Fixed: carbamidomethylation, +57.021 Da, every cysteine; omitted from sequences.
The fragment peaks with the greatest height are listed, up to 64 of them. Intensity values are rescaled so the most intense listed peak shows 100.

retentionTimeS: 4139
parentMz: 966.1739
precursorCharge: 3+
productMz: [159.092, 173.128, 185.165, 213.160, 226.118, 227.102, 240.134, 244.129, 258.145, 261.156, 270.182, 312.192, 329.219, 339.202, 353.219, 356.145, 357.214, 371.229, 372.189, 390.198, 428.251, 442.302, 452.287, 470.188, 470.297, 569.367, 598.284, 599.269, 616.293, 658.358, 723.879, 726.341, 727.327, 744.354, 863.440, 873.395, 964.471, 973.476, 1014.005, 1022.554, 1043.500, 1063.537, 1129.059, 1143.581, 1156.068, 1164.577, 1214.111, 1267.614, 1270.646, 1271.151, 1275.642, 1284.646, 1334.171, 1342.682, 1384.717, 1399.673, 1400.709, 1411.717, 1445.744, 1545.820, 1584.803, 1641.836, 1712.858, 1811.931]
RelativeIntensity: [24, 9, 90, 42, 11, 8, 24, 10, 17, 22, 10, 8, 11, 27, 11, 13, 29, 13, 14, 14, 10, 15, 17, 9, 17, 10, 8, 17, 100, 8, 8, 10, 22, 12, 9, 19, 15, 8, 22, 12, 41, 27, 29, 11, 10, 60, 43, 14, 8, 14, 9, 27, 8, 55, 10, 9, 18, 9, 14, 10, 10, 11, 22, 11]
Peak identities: 261.156 -> y2 | 390.198 -> y3 | 616.293 -> y5 | 744.354 -> y6 | 873.395 -> y7 | 1043.500 -> y9 | 1284.646 -> y11 | 1399.673 -> y12 | 863.440 -> y15(2+) | 964.471 -> y17(2+) | 1014.005 -> y18(2+) | 1063.537 -> y19(2+) | 1129.059 -> y20(2+) | 1164.577 -> y21(2+) | 1214.111 -> y22(2+) | 1270.646 -> y23(2+) | 1342.682 -> y25(2+) | 213.160 -> b2 | 270.182 -> b3 | 357.214 -> b4 | 470.297 -> b5 | 569.367 -> b6 | 244.129 -> y2-NH3 | 372.189 -> y3-H2O | 598.284 -> y5-H2O | 599.269 -> y5-NH3 | 726.341 -> y6-H2O | 727.327 -> y6-NH3 | 1267.614 -> y11-NH3 | 1156.068 -> y21-NH3(2+) | 1334.171 -> y25-NH3(2+) | 339.202 -> b4-H2O | 452.287 -> b5-H2O | 185.165 -> a2 | 329.219 -> a4 | 442.302 -> a5 | 226.118 -> int(QP) | 227.102 -> int(PE) | 240.134 -> int(GSL-H2O) | 258.145 -> int(GSL) | 356.145 -> int(PEE) | 371.229 -> int(SLVA) | 470.188 -> int(PEEN) | 1271.151 -> y23(2+) iso1
Matches:
1. LVGSLVAMVVSDRVADQLGLEQPEENK (confidence 99%)
Calculated mass: 2895.5012 Da
Protein: LD43650p (Mtch, Q9V3Y4)
Residues: 91-117
Taxon: Drosophila melanogaster
Precursor neutral mass: 2895.500 Da

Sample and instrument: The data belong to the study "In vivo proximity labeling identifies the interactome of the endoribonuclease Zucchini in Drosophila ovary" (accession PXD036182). Organism(s): Drosophila melanogaster. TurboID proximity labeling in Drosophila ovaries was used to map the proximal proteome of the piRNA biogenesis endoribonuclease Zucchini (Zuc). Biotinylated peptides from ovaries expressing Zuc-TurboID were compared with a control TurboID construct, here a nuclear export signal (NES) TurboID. Experimental condition: material: ovary; genotype: transgenic Zucchini-TurboID; treatment: bait: Zucchini-TurboID; extract: streptavidin-enriched biotinylated peptides. Digestion: trypsin. For these measurements the instrument was Orbitrap Eclipse and fragmentation was done by HCD.